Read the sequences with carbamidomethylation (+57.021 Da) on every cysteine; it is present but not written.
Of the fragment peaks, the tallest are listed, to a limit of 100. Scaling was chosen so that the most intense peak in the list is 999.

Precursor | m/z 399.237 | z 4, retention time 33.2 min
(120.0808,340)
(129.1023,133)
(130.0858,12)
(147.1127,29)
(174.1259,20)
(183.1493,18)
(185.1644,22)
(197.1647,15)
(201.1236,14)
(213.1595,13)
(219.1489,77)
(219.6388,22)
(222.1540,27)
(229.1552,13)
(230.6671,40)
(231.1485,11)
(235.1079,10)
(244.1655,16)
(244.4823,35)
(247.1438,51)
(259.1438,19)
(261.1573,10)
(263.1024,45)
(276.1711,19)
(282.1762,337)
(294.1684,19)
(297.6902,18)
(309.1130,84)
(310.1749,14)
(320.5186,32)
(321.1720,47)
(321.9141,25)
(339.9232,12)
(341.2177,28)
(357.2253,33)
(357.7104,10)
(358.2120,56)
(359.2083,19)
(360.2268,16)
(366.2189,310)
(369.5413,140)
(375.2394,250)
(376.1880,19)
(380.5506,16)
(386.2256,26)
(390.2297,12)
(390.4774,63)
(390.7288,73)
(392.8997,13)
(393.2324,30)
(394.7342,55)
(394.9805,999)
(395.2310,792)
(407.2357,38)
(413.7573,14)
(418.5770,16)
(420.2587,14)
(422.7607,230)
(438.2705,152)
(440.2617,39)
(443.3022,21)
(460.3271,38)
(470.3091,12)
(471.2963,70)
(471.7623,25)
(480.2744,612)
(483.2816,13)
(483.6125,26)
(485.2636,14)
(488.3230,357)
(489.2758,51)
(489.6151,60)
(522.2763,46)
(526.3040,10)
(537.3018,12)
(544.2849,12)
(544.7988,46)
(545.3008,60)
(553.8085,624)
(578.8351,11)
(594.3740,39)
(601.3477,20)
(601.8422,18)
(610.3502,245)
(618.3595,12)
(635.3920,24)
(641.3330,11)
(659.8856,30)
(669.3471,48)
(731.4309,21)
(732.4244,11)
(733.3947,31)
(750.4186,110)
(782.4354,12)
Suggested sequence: KFVIFDLHRPPPK
Reliability: 0.99
Mods: none
Theoretical neutral mass: 1592.9191 Da
Matched intensity: 89%
Residues the ladder does not order: K1-F2
Peak labels: 394.9805 [parent-NH3++++]; 395.2310 [parent-NH3++++ 13C]; 553.8085 [y9++]; 480.2744 [y8++]; 488.3230 [b4]; 120.0808 [imm. F]; 282.1762 [y7+++]; 366.2189 [y6++]; 375.2394 [b3]; 610.3502 [y10++]; 422.7607 [y7++]; 438.2705 [y4]; 369.5413 [y9+++]; 129.1023 [y1-H2O]; 750.4186 [b6]; 219.1489 [FV-CO internal]; 471.2963 [b4-NH3]; 545.3008 [y9-NH3++]; 358.2120 [b3-NH3]; 394.7342 [parent-H2O++++]; 247.1438 [FV internal]; 544.7988 [y9-H2O++]; 522.2763 [DLHR internal]; 263.1024 [FD internal]; 594.3740 [y5]; 440.2617 [y11+++]; 460.3271 [a4]; 407.2357 [y10+++]; 244.4823 [y6+++]; 357.2253 [b3-H2O]; 320.5186 [y8+++]; 733.3947 [b6-NH3]; 659.8856 [y11++]; 147.1127 [y1]; 341.2177 [y3]; 386.2256 [b9+++]; 471.7623 [y8-NH3++]; 635.3920 [b5]; 185.1644 [VI-CO internal]; 219.6388 [y4++]; 731.4309 [y6]; 601.3477 [y10-H2O++]; 294.1684 [HR internal]; 276.1711 [b2]; 259.1438 [b2-NH3]; 376.1880 [IFD internal]; 297.6902 [y5++]; 601.8422 [y10-NH3++]; 360.2268 [FVI internal]; 418.5770 [b10+++]; 244.1655 [y2]; 420.2587 [y4-H2O]; 483.2816 [b12+++]; 213.1595 [VI internal]; 470.3091 [b4-H2O]; 618.3595 [b5-NH3]; 130.0858 [y1-NH3]; 578.8351 [b9++]; 261.1573 [IF internal]; 235.1079 [FD-CO internal]

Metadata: The sample: run type: standard. Fragment ions were generated by HCD. The peptides are synthetic standards.